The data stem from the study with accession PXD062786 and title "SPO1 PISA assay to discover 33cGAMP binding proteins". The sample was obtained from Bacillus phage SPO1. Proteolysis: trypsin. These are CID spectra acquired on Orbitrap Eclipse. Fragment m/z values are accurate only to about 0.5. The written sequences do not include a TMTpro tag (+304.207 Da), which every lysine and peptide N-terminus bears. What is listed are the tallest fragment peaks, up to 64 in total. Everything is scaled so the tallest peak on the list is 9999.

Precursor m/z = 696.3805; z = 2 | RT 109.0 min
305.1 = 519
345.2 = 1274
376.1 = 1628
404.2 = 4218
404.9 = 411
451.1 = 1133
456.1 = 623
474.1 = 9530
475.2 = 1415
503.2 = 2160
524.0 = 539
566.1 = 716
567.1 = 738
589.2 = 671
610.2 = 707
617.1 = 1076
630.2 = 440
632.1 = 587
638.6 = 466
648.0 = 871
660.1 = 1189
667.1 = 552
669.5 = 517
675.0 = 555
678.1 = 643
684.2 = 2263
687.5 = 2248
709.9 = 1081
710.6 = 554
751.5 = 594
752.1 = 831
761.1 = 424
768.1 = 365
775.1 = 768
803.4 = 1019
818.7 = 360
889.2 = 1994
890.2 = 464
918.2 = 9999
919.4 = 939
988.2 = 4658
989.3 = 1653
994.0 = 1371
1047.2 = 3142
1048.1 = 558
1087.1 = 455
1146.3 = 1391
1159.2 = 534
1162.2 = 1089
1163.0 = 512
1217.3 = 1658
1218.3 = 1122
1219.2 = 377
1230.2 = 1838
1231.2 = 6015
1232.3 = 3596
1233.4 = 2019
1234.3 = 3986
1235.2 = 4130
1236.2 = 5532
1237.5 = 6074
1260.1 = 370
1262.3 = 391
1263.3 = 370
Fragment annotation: 918.2 -> b5 | 474.1 -> y4 | 988.2 -> y8 | 404.2 -> b1 | 1047.2 -> b6 | 687.5 -> precursor-H2O²⁺ | 503.2 -> b2 | 889.2 -> y7 | 1217.3 -> b8 | 989.3 -> y8 M+1 | 376.1 -> a1 | 1146.3 -> b7 | 345.2 -> y3 | 1218.3 -> b8 M+1 | 617.1 -> b3 | 803.4 -> b4 | 919.4 -> b5 M+1 | 775.1 -> y6 | 456.1 -> y4-H2O | 1048.1 -> b6 M+1
Shortlist:
#1 VVNWDEVAR [0.99]
Chemical formula: C56[13C]7H99N15[15N]2O18; Calculated mass: 1390.7530 Da; Precursor error: -4.7 ppm; Order not shown by the fragments: none